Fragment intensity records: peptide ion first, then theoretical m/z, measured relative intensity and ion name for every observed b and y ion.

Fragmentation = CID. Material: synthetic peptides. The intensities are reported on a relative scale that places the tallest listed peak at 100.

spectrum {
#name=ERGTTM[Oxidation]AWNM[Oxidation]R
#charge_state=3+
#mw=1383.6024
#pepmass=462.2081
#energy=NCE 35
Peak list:
[143.579,0.2] (b2²⁺)
[161.581,0.2] (y2²⁺)
[172.090,0.4] (b3²⁺)
[175.119,4.8] (y1)
[218.602,3.1] (y3²⁺)
[222.614,0.5] (b4²⁺)
[273.138,1.1] (b5²⁺)
[286.151,1.9] (b2)
[311.642,34.9] (y4²⁺)
[322.154,15.4] (y2)
[343.172,17.1] (b3)
[346.655,22.8] (b6²⁺)
[347.160,52.0] (y5²⁺)
[382.174,46.5] (b7²⁺)
[420.678,27.6] (y6²⁺)
[436.197,100.0] (y3)
[444.220,40.5] (b4)
[475.213,50.5] (b8²⁺)
[521.726,37.7] (y8²⁺)
[532.235,9.9] (b9²⁺)
[545.268,18.0] (b5)
[550.237,3.9] (y9²⁺)
[605.753,11.8] (b10²⁺)
[622.277,69.1] (y4)
[628.287,6.8] (y10²⁺)
[692.303,15.5] (b6)
[693.314,67.9] (y5)
[763.340,22.9] (b7)
[840.349,0.8] (y6)
[941.397,0.1] (y7)
[949.420,1.1] (b8)
}

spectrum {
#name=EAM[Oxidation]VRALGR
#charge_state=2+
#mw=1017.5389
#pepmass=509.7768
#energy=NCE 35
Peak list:
[175.119,20.6] (y1)
[201.087,4.2] (b2)
[208.634,0.7] (y4²⁺)
[232.140,6.0] (y2)
[286.685,3.2] (y5²⁺)
[302.150,2.8] (b5²⁺)
[336.219,16.1] (y6²⁺)
[337.668,8.4] (b6²⁺)
[345.224,13.0] (y3)
[348.122,3.1] (b3)
[394.210,2.3] (b7²⁺)
[416.262,20.3] (y4)
[445.255,100.0] (y8²⁺)
[447.191,4.3] (b4)
[572.363,8.9] (y5)
[603.292,7.1] (b5)
[671.431,6.9] (y6)
[674.329,7.1] (b6)
[787.413,5.0] (b7)
[818.466,3.9] (y7)
[844.435,15.5] (b8)
[889.504,46.2] (y8)
}

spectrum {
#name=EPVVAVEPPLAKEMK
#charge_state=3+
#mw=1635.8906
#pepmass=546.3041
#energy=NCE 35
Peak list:
[204.102,0.2] (y3²⁺)
[227.103,1.2] (b2)
[268.149,0.7] (y4²⁺)
[278.153,2.1] (y2)
[303.668,0.7] (y5²⁺)
[326.171,0.6] (b3)
[360.210,0.6] (y6²⁺)
[407.196,27.2] (y3)
[425.239,2.0] (b4)
[457.262,17.6] (y8²⁺)
[496.277,2.1] (b5)
[521.784,44.2] (y9²⁺)
[571.318,81.5] (y10²⁺)
[595.345,1.3] (b6)
[606.836,100.0] (y11²⁺)
[615.858,1.5] (b12²⁺)
[656.371,21.3] (y12²⁺)
[680.380,2.5] (b13²⁺)
[705.905,12.3] (y13²⁺)
[719.412,20.3] (y6)
[724.388,1.4] (b7)
[745.900,1.6] (b14²⁺)
[754.431,2.8] (y14²⁺)
[816.465,1.4] (y7)
[821.440,0.5] (b8)
[913.518,0.8] (y8)
[918.493,0.2] (b9)
[1042.560,0.1] (y9)
[1102.614,0.1] (b11)
[1141.629,0.1] (y10)
}

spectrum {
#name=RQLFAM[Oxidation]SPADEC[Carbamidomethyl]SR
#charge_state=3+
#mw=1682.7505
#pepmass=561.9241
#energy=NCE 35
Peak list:
[175.119,1.5] (y1)
[211.594,1.1] (y3²⁺)
[262.151,4.5] (y2)
[273.163,1.2] (b4²⁺)
[276.116,0.7] (y4²⁺)
[285.167,1.7] (b2)
[308.682,1.7] (b5²⁺)
[333.629,2.5] (y5²⁺)
[369.148,1.2] (y6²⁺)
[398.251,9.8] (b3)
[417.674,100.0] (y7²⁺)
[422.182,11.9] (y3)
[425.716,34.8] (b7²⁺)
[474.242,6.3] (b8²⁺)
[509.761,12.4] (b9²⁺)
[534.708,97.1] (y9²⁺)
[545.319,18.9] (b4)
[551.224,20.0] (y4)
[567.274,0.9] (b10²⁺)
[570.226,3.3] (y10²⁺)
[616.357,25.2] (b5)
[631.795,12.4] (b11²⁺)
[643.761,4.8] (y11²⁺)
[666.251,30.5] (y5)
[700.303,1.8] (y12²⁺)
[711.811,3.3] (b12²⁺)
[737.288,20.5] (y6)
[755.327,5.6] (b13²⁺)
[763.392,16.7] (b6)
[764.332,8.3] (y13²⁺)
[834.341,43.6] (y7)
[850.424,37.5] (b7)
[921.373,15.7] (y8)
[947.477,0.1] (b8)
[1018.514,1.1] (b9)
[1068.408,0.6] (y9)
[1133.541,0.3] (b10)
[1139.446,0.1] (y10)
[1262.583,0.1] (b11)
[1399.598,0.1] (y12)
}

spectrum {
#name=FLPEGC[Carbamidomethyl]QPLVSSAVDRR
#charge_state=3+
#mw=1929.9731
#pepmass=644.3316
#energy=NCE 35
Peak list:
[261.160,6.4] (b2)
[273.161,0.3] (y4²⁺)
[331.220,2.7] (y2)
[352.196,0.1] (y6²⁺)
[358.213,0.4] (b3)
[395.712,0.5] (y7²⁺)
[445.246,0.9] (y8²⁺)
[446.247,1.2] (y3)
[487.255,1.6] (b4)
[544.277,2.9] (b5)
[545.315,4.9] (y4)
[550.315,1.5] (y10²⁺)
[614.344,10.8] (y11²⁺)
[616.353,7.5] (y5)
[694.359,2.6] (y12²⁺)
[703.385,1.0] (y6)
[704.307,0.4] (b6)
[722.870,10.4] (y13²⁺)
[787.391,3.4] (y14²⁺)
[790.417,0.5] (y7)
[832.366,0.9] (b7)
[835.918,100.0] (y15²⁺)
[878.938,0.5] (b16²⁺)
[889.485,0.7] (y8)
[892.460,1.3] (y16²⁺)
[929.419,0.7] (b8)
[1002.569,0.5] (y9)
[1042.503,0.6] (b9)
[1099.622,0.2] (y10)
[1141.571,0.8] (b10)
[1600.768,0.2] (b15)
}

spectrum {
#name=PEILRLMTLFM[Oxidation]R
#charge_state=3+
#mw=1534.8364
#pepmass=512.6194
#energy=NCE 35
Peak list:
[175.119,1.3] (y1)
[227.103,26.3] (b2)
[235.115,0.6] (y3²⁺)
[291.657,1.2] (y4²⁺)
[305.190,6.1] (b5²⁺)
[322.154,1.8] (y2)
[340.187,5.8] (b3)
[342.181,1.0] (y5²⁺)
[361.732,6.4] (b6²⁺)
[407.701,0.8] (y6²⁺)
[427.252,8.8] (b7²⁺)
[453.271,1.7] (b4)
[464.243,1.7] (y7²⁺)
[469.223,21.9] (y3)
[477.776,5.6] (b8²⁺)
[534.318,3.3] (b9²⁺)
[542.294,8.5] (y8²⁺)
[582.307,7.5] (y4)
[598.836,23.6] (y9²⁺)
[607.852,1.0] (b10²⁺)
[609.372,2.8] (b5)
[655.378,100.0] (y10²⁺)
[681.370,0.8] (b11²⁺)
[683.354,16.4] (y5)
[719.899,86.2] (y11²⁺)
[722.456,4.2] (b6)
[814.395,1.8] (y6)
[853.496,3.1] (b7)
[927.479,1.5] (y7)
[954.544,2.5] (b8)
[1067.628,0.9] (b9)
[1214.697,0.1] (b10)
}

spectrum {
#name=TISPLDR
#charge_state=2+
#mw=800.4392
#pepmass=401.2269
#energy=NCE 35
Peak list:
[175.119,0.6] (y1)
[215.139,37.6] (b2)
[250.645,0.2] (y4²⁺)
[290.146,0.1] (y2)
[294.161,4.4] (y5²⁺)
[302.171,7.3] (b3)
[350.703,0.2] (y6²⁺)
[500.283,11.1] (y4)
[512.308,0.1] (b5)
[587.315,100.0] (y5)
[627.335,0.4] (b6)
[700.399,0.1] (y6)
}

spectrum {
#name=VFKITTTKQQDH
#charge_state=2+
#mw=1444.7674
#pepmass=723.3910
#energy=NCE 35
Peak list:
[271.104,12.0] (y2)
[345.713,9.8] (b6²⁺)
[375.239,18.2] (b3)
[396.237,2.2] (b7²⁺)
[399.162,11.1] (y3)
[429.209,12.6] (y7²⁺)
[460.284,18.1] (b8²⁺)
[488.323,68.4] (b4)
[524.313,5.4] (b9²⁺)
[527.221,13.6] (y4)
[536.275,5.2] (y9²⁺)
[588.343,23.7] (b10²⁺)
[589.371,11.5] (b5)
[600.323,97.0] (y10²⁺)
[645.856,73.2] (b11²⁺)
[655.316,78.7] (y5)
[673.857,40.5] (y11²⁺)
[756.363,30.7] (y6)
[791.466,18.6] (b7)
[857.411,32.8] (y7)
[919.561,17.5] (b8)
[958.459,100.0] (y8)
[1047.620,16.8] (b9)
[1071.543,63.7] (y9)
[1175.678,2.1] (b10)
[1199.638,6.0] (y10)
[1290.705,88.4] (b11)
}